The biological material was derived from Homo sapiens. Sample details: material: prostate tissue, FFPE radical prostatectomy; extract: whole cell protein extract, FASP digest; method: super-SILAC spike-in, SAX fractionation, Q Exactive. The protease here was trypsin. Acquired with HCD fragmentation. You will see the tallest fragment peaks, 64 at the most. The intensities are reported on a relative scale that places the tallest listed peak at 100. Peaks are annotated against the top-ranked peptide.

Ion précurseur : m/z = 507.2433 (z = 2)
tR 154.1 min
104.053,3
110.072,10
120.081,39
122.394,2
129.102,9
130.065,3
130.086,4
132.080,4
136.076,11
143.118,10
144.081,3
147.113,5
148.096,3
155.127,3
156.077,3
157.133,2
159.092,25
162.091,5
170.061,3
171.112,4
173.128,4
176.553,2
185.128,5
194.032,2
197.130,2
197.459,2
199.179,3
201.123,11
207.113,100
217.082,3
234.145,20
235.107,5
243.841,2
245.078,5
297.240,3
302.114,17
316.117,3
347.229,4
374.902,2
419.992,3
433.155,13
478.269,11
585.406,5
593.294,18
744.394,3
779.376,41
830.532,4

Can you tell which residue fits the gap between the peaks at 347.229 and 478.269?
Between the peaks lies a gap of 131.040, matching methionine (M), for which the residue mass is 131.040.

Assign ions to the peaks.
147.113 y1; 234.145 y2; 347.229 y3; 478.269 y4; 593.294 y5; 779.376 y6; 235.107 b2; 129.102 y1-18; 130.086 y1-17; 207.113 a2; 173.128 LS-28 internal; 201.123 LS internal; 302.114 WD internal; 433.155 WDM internal; 104.053 imm. M; 120.081 imm. F; 159.092 imm. W

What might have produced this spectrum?
SFWDMLSK
Match confidence: 0.99

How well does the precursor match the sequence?
The deviation from the calculated m/z of 507.2417 is +3.2 ppm.

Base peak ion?
m/z 207.113 represents a2, namely the first 2 residues (SF), charge 1+, minus CO.